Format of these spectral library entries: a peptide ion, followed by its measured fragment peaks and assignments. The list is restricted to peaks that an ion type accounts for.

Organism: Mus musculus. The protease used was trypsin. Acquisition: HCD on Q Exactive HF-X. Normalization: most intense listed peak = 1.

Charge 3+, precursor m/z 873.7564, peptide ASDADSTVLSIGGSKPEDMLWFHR
187.071 [0.12] = internal DA
201.124 [0.17] = internal TV
203.067 [0.08] = internal SD
216.134 [0.07] = internal SK
256.093 [0.34] = b3-H2O+
274.103 [0.45] = b3+
302.099 [0.12] = internal DAD
312.175 [0.11] = y2+
317.146 [0.07] = a4+
345.140 [0.11] = b4+
389.132 [0.17] = internal SDAD
442.157 [0.06] = b5-H2O+
459.246 [0.18] = y3+
460.167 [0.15] = b5+
615.790 [0.07] = y9++
645.324 [0.18] = y4+
679.837 [0.06] = y10++
729.303 [0.07] = b8-H2O+
780.376 [0.34] = y13++
836.918 [0.20] = y14++
880.433 [0.55] = y15++
889.450 [0.27] = y6+
936.977 [0.64] = y16++
986.510 [0.35] = y17++
1004.485 [0.09] = y7+
1037.032 [0.26] = y18++
1080.552 [0.35] = y19++
1138.070 [0.35] = y20++
1173.586 [0.18] = y21++
1213.548 [0.06] = y9-NH3+
1230.576 [1.00] = y9+
1358.680 [0.08] = y10+
1502.723 [0.10] = y12+
1559.750 [0.38] = y13+
1759.857 [0.12] = y15+
How sure: 0.99